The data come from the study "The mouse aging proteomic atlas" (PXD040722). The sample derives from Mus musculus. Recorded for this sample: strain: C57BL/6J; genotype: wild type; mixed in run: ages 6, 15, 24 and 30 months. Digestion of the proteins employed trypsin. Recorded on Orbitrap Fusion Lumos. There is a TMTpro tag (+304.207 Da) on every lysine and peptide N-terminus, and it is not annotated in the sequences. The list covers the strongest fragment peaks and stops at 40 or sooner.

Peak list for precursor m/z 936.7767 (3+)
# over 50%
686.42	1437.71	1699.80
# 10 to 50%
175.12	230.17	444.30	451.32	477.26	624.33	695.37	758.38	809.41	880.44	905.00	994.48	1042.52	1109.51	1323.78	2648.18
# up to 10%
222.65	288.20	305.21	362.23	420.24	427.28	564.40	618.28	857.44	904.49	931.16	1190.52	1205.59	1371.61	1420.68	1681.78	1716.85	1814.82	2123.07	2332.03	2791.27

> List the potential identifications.
GDFANANN[Deamidated]FDNTYGQVSEDLRR
Match confidence: 0.99
Other possibilities: none in contention

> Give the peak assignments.
y14 at 1699.80, y12 at 1437.71, b2 at 477.26, y1 at 175.12, y3 at 444.30, b8 at 1109.51, b4 at 695.37, b7 at 994.48, y9-NH3 at 1042.52, b5 at 809.41, b3 at 624.33, b6 at 880.44, y6-NH3 at 758.38, b10 at 1371.61, cleaved tag at 305.21, y3²⁺ at 222.65, y7-NH3 at 857.44, y14-H2O at 1681.78, y15 at 1814.82, y12-NH3 at 1420.68, y10-NH3 at 1205.59, y3-NH3 at 427.28, b1 at 362.23